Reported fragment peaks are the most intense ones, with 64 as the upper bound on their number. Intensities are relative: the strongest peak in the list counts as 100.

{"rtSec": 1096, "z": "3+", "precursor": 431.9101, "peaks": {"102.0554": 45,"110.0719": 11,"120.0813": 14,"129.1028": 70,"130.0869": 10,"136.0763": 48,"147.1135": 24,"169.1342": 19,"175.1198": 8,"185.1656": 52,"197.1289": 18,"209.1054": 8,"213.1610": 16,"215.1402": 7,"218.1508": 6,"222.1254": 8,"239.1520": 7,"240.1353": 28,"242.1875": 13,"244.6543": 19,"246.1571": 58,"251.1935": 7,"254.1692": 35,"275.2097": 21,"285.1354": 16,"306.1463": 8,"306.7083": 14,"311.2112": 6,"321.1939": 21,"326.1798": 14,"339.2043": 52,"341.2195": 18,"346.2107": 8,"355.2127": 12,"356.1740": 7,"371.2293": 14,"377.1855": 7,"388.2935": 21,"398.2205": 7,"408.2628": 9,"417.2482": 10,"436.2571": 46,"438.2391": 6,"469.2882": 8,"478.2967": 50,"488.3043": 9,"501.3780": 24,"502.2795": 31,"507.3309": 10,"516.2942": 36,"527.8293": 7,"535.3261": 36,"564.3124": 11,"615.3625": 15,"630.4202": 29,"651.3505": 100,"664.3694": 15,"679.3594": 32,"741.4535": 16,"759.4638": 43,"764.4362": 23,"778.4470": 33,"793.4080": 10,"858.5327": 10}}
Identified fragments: {"y1 +K": 147.1135, "y2 +A": 218.1508, "y3 +H": 355.2127, "y4 +F": 502.2795, "y5 +I": 615.3625, "b4": 516.2942, "b5 +Y": 679.3594, "y1-H2O": 129.1028, "y1-NH3": 130.0869, "b2-NH3": 239.1520, "H immonium": 110.0719, "F immonium": 120.0813, "Y immonium": 136.0763}
Best match: VRPYYIFHAK
Certainty: 99%
PTMs: none
Chemical formula: C64H92N16O13
Error: +4.2 ppm
Residues the ladder does not order: V1-Y4

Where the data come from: The sample was prepared from Desulfofundulus sp. TPOSR. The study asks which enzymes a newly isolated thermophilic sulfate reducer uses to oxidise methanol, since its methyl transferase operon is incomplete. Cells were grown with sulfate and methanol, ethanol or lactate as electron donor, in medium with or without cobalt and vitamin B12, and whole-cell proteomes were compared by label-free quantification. Protein cleavage by trypsin. Instrument: Orbitrap Exploris 480; fragmentation: HCD.